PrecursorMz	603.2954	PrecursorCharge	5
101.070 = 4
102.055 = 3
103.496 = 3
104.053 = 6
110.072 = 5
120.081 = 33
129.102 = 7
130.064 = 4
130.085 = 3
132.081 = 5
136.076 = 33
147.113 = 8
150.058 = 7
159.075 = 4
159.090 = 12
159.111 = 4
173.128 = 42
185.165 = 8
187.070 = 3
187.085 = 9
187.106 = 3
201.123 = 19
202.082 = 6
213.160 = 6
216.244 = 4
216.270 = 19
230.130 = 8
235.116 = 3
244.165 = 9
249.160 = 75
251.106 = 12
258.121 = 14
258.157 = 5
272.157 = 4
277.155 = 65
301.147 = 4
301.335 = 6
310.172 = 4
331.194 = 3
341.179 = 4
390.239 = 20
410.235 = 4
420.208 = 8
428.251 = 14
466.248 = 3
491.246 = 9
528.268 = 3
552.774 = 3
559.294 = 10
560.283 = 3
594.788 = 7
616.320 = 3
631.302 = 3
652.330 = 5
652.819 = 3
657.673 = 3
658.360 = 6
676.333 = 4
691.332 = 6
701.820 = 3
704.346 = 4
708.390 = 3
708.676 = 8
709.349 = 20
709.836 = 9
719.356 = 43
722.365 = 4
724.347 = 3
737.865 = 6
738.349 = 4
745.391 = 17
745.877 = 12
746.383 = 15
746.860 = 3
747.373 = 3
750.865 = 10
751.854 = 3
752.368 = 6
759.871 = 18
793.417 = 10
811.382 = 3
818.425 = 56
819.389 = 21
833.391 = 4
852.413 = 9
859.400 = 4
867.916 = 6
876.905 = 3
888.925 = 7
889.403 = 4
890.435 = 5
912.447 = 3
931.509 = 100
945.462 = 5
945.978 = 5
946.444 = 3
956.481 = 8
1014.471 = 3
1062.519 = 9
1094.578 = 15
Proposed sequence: TVAWVSNMPHLSADIESAHIEREEYK
Confidence: highly likely, 90%
Precursor mass error: -1.4 ppm | Matched intensity: 22% | Backbone bonds with an ion: 12 of 25 | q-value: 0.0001 | Precursor neutral mass: 3011.441 Da | Residues whose order the peaks leave open: T1-V2, S6-M8, S12-D14, I15-E16, S17-E24
Identified fragments:
- a2, 173.128
- immonium Y, 136.076
- y21+++, 819.389
- b2, 201.123
- immonium W, 159.090
- a3, 244.165
- y22+++, 852.413
- y18++, 1062.519
- y1, 147.113
- y18+++, 708.676
- y15++, 888.925
- y1-H2O, 129.102
- immonium M, 104.053
- b16-NH3++, 867.916
- y12++, 752.368
- immonium H, 110.072
- y16++, 945.462
- y17+++, 676.333
- b3, 272.157
- y2, 310.172
- b18-H2O++, 946.444
- y1-NH3, 130.085
- b14-NH3++, 746.860
- y10++, 631.302
- immonium E, 102.055

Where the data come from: The sample analysed here came from Mus musculus. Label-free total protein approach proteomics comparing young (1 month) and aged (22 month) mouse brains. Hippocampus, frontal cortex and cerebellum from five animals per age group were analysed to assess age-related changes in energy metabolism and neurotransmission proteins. Sample details: strain: C57BL/10J; extract: SDS lysate, MED FASP LysC and trypsin digest. Digestion: trypsin. Acquisition details: instrument Q Exactive HF, fragmentation HCD.